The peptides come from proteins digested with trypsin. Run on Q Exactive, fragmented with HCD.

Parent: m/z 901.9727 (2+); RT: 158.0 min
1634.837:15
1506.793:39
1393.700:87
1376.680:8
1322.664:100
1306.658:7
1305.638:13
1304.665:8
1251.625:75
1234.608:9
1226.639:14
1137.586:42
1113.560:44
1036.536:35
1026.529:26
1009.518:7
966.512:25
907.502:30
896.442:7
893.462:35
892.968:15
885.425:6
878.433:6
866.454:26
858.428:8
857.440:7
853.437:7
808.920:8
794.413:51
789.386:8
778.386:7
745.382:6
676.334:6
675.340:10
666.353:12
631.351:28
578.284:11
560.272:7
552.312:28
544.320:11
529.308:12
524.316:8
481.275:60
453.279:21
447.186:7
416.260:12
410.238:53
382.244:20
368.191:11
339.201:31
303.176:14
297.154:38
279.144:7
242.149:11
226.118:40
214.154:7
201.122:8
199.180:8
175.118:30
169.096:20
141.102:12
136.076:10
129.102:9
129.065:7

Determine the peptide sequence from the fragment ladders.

Precursor record: m/z 901.9727 | charge 2+ | neutral mass 1801.931 Da.

y ladder, read from the C-terminal end, beginning with water plus a proton (19.018):
y1 175.118: +156.100 = R
y2 303.176: +128.058 = Q
y3 416.260: +113.084 = L/I
y4 544.320: +128.060 = Q
y5 631.351: +87.031 = S
y6 794.413: +163.062 = Y
y7 907.502: +113.089 = L/I
y8 1036.536: +129.034 = E
y9 1137.586: +101.050 = T
y10 1251.625: +114.039 = N
y11 1322.664: +71.039 = A
y12 1393.700: +71.036 = A
y13 1506.793: +113.093 = L/I
y14 1634.837: +128.044 = Q
Delta mass, final y ion to intact peptide (MH+): 168.10 = tentatively A + P, order unknown

Start at 1.007 (a proton) and follow the b series from the N-terminus:
b2 169.096: +168.089 = tentatively A + P, order unknown
b3 297.154: +128.058 = Q
b4 410.238: +113.084 = L/I
b5 481.275: +71.037 = A
b6 552.312: +71.037 = A
b7 666.353: +114.041 = N
b9 896.442: +230.089 = tentatively E + T, or M + V, order unknown
b10 1009.518: +113.076 = L/I

Combined: <gap 168.089>QLAANTELYSQLQR. These steps give only the mass of each gap. Leu and Ile weigh the same, so both are written L.

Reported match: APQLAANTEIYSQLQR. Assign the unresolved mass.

168.089 Da is AP, whose residues add up to 168.090.
Whole peptide: calculated 1801.932 Da, measured 1801.931.

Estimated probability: 99%
Peaks accounted for:
ion	m/z
imm(Y)	136.076
a2	141.102
b2	169.096
y1	175.118
int QL-CO	214.154
int PQ	226.118
int QL	242.149
b3-H2O	279.144
b3	297.154
y2	303.176
int PQL	339.201
a4	382.244
b4	410.238
y3	416.260
a5	453.279
b5	481.275
a6	524.316
y4	544.320
b6	552.312
y5	631.351
b7	666.353
y13-NH3²⁺	745.382
y6	794.413
y14-H2O²⁺	808.920
y15-H2O²⁺	857.440
y15²⁺	866.454
b9-H2O	878.433
precursor-H2O²⁺	892.968
precursor-NH3²⁺	893.462
b9	896.442
y7	907.502
b10	1009.518
y8	1036.536
y9	1137.586
y10-NH3	1234.608
y10	1251.625
y11-H2O	1304.665
y11-NH3	1305.638
y11	1322.664
y12-NH3	1376.680
y12	1393.700
y13	1506.793
y14	1634.837